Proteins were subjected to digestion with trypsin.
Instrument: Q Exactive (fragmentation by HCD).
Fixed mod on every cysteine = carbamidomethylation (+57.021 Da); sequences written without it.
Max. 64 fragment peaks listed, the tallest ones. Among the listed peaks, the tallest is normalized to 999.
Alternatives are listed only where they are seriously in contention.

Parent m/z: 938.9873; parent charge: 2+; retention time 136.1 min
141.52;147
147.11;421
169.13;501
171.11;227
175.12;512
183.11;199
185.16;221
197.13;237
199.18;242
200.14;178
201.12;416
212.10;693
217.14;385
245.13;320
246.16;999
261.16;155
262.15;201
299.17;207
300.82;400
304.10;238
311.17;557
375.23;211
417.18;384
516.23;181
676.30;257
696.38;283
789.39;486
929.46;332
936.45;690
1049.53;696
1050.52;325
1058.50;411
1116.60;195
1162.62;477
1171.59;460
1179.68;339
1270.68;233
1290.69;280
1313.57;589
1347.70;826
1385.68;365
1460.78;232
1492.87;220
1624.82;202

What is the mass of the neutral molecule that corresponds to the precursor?
The value is 1875.960 Da, the product of (m/z − 1.00728) and 2.

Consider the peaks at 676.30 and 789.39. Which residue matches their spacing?
The match is leucine or isoleucine (L/I): gap 113.09, residue mass 113.08.

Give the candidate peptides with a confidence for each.
1. LMGDLGQLIFLEWDAR [high]

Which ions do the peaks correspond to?
y2 246.16, y11 1347.70, y8 1049.53, y7 936.45, y1 175.12, y6 789.39, y9 1162.62, a2 217.14, b4 417.18, b2 245.13, y10 1290.69, y5 676.30, MGD internal 304.10, y12 1460.78, LG internal 171.11, LGQ internal 299.17, IF internal 261.16

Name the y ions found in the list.
y1, y2, y5, y6, y7, y8, y9, y10, y11 and y12.

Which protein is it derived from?
NADH dehydrogenase [ubiquinone] 1 alpha subcomplex subunit 9, mitochondrial (Ndufa9, Q5BK63), residues 96 to 111.